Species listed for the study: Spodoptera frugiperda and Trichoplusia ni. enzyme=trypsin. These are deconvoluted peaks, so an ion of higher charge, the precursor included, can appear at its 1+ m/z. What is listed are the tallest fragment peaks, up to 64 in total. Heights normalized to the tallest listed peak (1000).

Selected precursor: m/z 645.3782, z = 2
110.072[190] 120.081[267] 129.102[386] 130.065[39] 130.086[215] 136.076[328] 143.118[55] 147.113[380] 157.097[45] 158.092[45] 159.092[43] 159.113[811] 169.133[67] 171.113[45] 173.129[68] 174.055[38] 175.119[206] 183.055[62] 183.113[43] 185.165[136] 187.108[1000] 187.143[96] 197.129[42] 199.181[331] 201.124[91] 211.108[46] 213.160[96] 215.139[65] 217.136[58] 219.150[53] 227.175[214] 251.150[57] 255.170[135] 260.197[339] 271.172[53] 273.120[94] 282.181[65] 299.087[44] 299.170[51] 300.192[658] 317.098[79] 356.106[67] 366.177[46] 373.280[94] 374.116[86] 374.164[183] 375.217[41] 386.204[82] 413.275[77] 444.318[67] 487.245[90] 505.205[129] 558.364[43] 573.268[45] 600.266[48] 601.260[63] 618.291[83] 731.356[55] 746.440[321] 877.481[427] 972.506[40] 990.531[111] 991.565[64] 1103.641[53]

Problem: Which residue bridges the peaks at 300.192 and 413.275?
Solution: The observed gap, 113.083, agrees with the residue mass of leucine or isoleucine (L/I), 113.084.

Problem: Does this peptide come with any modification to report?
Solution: No, none to report.

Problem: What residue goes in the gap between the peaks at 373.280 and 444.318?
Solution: They sit 71.038 apart, and that matches alanine (A) (residue mass 71.037).

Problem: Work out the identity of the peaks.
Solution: y1 +K = 147.113, y2 +I = 260.197, y3 +I = 373.280, y4 +A = 444.318, y5 +N = 558.364, y7 +TS = 746.440, y8 +M = 877.481, y10 +LL = 1103.641, b2 +SV = 187.108, b3 +L = 300.192, b4 +L = 413.275, y1-18 = 129.102, y1-17 = 130.086, b3-18 = 282.181, a2 = 159.113, internal VL-28 = 185.165, internal LL-28 = 199.181, internal VL = 213.160, internal LL = 227.175, internal SNA = 273.120, internal NAI = 299.170, internal SNAI = 386.204

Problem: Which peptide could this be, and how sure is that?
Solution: SVLLMTSNAIIK [near certain, 99%]